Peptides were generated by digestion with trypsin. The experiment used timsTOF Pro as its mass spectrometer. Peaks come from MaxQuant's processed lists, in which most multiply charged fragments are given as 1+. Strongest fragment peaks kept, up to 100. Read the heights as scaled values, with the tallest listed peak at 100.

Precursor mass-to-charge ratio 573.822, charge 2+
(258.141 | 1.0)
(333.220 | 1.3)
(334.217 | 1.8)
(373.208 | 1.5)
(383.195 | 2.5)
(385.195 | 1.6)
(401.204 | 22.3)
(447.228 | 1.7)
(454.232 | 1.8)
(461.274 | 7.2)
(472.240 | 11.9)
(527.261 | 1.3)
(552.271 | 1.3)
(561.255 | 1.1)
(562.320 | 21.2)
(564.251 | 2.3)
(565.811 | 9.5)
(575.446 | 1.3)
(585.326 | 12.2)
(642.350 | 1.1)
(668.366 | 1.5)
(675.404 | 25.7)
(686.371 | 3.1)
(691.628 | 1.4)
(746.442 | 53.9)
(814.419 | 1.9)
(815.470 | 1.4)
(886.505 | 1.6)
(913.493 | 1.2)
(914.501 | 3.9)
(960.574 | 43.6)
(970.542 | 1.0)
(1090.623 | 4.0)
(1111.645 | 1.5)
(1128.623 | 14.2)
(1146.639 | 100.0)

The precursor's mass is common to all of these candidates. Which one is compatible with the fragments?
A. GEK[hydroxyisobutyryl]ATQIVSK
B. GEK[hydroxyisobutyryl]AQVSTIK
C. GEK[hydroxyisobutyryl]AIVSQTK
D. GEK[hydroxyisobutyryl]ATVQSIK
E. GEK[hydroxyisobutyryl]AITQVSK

Chosen: E (GEK[hydroxyisobutyryl]AITQVSK). b and y ion matches: 7 for A, 5 for B, 7 for C, 5 for D and 10 for E.

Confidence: probable
Fragment annotation:
461.274	y4
562.320	y5
675.404	y6
746.442	y7
960.574	y8
401.204	b3
472.240	b4
585.326	b5
686.371	b6
913.493	b8
383.195	b3-H2O
454.232	b4-H2O
668.366	b6-H2O
373.208	a3
1146.639	p